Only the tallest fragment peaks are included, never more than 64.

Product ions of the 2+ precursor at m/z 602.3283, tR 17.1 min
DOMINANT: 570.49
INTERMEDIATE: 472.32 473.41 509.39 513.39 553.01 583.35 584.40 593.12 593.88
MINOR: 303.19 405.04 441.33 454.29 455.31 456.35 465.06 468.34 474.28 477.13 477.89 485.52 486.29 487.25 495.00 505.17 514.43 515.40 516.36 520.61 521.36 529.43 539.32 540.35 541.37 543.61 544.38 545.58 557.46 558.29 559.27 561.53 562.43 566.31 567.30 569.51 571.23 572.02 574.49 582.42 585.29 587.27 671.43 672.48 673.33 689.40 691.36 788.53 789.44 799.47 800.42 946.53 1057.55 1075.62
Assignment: VSAM(ox)QASPIRK
Confidence in the match: near certain
Alternatives: none
Calculated monoisotopic mass: 1202.6441 Da
Intensity explained: 27%
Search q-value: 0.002
Organism: Clostridioides difficile
Observed mass: 1202.642 Da
Fragment annotation: 509.39 = y_9 2+, 513.39 = y_4, 514.43 = y_4 iso1, 553.01 = y_10 2+, 583.35 = y_5-NH3, 587.27 = b_6-NH3, 593.12 = p-H2O 2+, 671.43 = y_6, 672.48 = y_6 iso1, 788.53 = b_8, 789.44 = b_8 iso1, 799.47 = y_7, 800.42 = y_7 iso1, 1057.55 = b_10

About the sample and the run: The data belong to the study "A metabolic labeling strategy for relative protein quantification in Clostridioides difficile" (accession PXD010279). The material is from Clostridioides difficile 630. Experimental condition: strain: 630Δerm; material: cells; extract: cytosolic protein fraction; medium: brain heart infusion (BHI) complex medium; time: late exponential phase; internal standard: 15N-labelled cells grown on 15N-CDCM. Cleaved with trypsin. Precursors were fragmented using CID; instrument: LTQ Orbitrap Velos. Fragment tolerance: 0.5 m/z.